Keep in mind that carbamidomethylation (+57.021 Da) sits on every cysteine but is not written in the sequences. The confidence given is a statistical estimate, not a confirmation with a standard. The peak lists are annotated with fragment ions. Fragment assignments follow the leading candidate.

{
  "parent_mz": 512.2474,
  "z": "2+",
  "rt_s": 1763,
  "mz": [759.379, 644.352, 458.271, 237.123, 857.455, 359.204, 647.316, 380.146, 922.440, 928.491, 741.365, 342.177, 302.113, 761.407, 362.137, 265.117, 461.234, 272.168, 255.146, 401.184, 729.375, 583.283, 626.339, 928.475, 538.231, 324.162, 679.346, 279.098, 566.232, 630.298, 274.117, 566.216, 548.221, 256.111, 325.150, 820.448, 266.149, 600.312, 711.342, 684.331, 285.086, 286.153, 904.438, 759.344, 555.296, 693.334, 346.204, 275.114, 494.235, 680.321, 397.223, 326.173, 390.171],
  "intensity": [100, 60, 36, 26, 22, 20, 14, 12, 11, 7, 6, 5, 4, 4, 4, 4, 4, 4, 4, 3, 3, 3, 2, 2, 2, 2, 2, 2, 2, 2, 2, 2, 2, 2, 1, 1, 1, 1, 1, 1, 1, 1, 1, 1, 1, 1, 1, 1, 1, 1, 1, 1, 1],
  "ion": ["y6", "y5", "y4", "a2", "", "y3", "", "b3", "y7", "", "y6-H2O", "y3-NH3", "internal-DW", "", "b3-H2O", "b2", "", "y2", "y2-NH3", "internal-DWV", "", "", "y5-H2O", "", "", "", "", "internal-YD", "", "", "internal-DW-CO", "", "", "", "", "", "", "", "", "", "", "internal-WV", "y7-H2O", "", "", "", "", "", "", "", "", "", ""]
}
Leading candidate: TYDWVSPR (confidence 0.99)
Modified residues: none | Calculated monoisotopic mass: 1022.4821 Da | Precursor mass error: -1.9 ppm | Explained intensity: 77% | Bonds covered: 6 of 7 | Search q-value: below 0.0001 | Source protein: TonB dependent receptor (CCNA_03615, A0A0H3CDK2) | Residues: 438-445 | Organism: Caulobacter vibrioides | Measured neutral mass: 1022.480 Da

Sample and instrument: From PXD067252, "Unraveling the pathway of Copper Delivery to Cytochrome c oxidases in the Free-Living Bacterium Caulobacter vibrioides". Species of origin: Caulobacter vibrioides NA1000. Conditions of this sample: strain: NA1000; material: whole cells. Digestion: trypsin. The measurements were made on timsTOF Pro.